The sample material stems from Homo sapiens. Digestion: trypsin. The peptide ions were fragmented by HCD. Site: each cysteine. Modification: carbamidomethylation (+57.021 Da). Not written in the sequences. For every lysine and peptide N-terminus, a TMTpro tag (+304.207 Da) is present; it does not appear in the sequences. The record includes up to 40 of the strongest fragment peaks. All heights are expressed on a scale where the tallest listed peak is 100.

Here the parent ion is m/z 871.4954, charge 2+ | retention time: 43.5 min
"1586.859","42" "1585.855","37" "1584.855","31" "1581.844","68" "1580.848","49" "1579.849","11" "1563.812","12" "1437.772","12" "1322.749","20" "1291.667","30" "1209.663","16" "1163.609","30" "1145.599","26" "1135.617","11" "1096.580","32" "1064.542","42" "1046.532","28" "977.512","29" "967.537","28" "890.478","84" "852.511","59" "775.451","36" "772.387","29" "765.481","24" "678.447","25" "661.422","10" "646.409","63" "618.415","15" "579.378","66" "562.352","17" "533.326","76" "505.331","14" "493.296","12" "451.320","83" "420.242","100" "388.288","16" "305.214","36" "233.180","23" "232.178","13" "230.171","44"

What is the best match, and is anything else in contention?
1) DLIEDSSVQK 99%

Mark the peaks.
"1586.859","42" [n/a] "1585.855","37" [n/a] "1584.855","31" [n/a] "1581.844","68" [n/a] "1580.848","49" [n/a] "1579.849","11" [n/a] "1563.812","12" [n/a] "1437.772","12" [n/a] "1322.749","20" [y(9)] "1291.667","30" [b(9)] "1209.663","16" [y(8)] "1163.609","30" [b(8)] "1145.599","26" [b(8)-H2O] "1135.617","11" [a(8)] "1096.580","32" [y(7)] "1064.542","42" [b(7)] "1046.532","28" [b(7)-H2O] "977.512","29" [b(6)] "967.537","28" [y(6)] "890.478","84" [b(5)] "852.511","59" [y(5)] "775.451","36" [b(4)] "772.387","29" [n/a] "765.481","24" [y(4)] "678.447","25" [y(3)] "661.422","10" [y(3)-NH3] "646.409","63" [b(3)] "618.415","15" [a(3)] "579.378","66" [y(2)] "562.352","17" [y(2)-NH3] "533.326","76" [b(2)] "505.331","14" [a(2)] "493.296","12" [n/a] "451.320","83" [y(1)] "420.242","100" [b(1)] "388.288","16" [n/a] "305.214","36" [whole tag] "233.180","23" [n/a] "232.178","13" [n/a] "230.171","44" [n/a]

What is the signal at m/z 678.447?
The peak at m/z 678.447 is assigned to y(3), which represents the last 3 residues (VQK), charge 1+.

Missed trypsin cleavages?
No, none.

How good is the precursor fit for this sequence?
Referenced to the computed m/z of 871.4950, the error is +0.4 ppm.

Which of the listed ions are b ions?
b1, b2, b3, b4, b5, b6, b7, b8 and b9.